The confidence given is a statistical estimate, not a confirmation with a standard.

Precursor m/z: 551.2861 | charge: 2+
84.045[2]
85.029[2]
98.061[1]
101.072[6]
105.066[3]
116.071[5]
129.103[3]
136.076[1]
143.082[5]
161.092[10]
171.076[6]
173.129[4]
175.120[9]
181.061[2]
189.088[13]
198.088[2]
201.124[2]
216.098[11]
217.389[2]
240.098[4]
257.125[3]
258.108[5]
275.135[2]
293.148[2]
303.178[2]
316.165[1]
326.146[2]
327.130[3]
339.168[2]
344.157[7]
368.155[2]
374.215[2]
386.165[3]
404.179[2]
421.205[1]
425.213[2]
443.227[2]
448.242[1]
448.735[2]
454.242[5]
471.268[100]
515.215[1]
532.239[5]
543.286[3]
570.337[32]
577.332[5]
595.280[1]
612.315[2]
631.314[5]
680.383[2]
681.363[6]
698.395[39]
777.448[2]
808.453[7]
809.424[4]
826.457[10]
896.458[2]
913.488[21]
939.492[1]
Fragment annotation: 471.268: y4; 698.395: y6; 570.337: y5; 913.488: y8; 189.088: b2; 216.098: int SQ; 161.092: a2; 826.457: y7; 175.120: y1; 344.157: int SQQ; 101.072: Q immonium; 681.363: y6-NH3; 171.076: b2-H2O; 258.108: b3-H2O; 454.242: y4-NH3; 532.239: b5; 809.424: y7-NH3; 257.125: int QQ; 386.165: b4-H2O; 443.227: int SQQV; 404.179: b4; 896.458: y8-NH3; 448.735: y8-NH3 2+; 326.146: int SQQ-H2O; 374.215: y3; 198.088: int SQ-H2O; 303.178: y2; 84.045: Q-NH3 immonium; 515.215: b5-NH3; 448.242: y8-H2O 2+
Proposed sequence: STSQQVPAQR 0.99
Modifications: none; Formula: C44H76N16O17; Precursor mass error: +0.2 ppm; Share of listed intensity explained: 80%; Bonds covered: 8 of 9; Order taken from the database: S1-T2

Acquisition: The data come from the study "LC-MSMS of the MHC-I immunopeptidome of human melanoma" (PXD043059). Source species: Homo sapiens. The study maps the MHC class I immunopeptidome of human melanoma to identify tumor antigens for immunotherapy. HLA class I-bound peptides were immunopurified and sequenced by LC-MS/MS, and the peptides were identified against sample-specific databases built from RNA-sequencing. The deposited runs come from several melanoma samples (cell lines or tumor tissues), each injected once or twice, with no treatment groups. Conditions of this sample: extract: MHC class I immunoprecipitated peptides. No protease step here; the peptides were measured undigested. Data were collected on orbitrap.